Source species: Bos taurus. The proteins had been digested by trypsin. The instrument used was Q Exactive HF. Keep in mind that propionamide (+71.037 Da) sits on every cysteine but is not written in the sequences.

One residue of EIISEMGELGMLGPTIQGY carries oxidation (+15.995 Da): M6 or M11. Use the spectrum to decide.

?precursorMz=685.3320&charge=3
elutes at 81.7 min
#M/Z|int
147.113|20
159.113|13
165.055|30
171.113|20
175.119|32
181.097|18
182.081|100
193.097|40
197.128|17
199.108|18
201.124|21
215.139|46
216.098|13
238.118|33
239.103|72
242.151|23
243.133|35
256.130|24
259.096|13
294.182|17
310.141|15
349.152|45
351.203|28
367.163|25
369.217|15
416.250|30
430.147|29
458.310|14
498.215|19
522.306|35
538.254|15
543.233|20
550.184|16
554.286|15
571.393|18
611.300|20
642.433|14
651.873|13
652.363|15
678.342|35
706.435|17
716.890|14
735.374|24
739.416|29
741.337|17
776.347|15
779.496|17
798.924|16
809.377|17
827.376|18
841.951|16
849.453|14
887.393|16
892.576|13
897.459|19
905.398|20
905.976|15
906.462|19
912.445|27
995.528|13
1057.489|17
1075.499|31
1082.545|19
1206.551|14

It sits on M6: EIISEM(ox)GELGMLGPTIQGY. Supporting ion data: b7 at 776.347, b8 at 905.398 and b10 at 1075.499. Fit: M6, not M11.

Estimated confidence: confident
Peak identities: y1 (182.08); a2 (215.14); internal-GPT-H2O (238.12); y2 (239.10); b2 (243.13); internal-GPT (256.13); y3-H2O (349.15); y3 (367.16); b5-H2O (554.29); y6 (678.34); y7 (735.37); b7 (776.35); b8-H2O (887.39); b8 (905.40); b10-H2O (1057.49); b10 (1075.50); b11 (1206.55)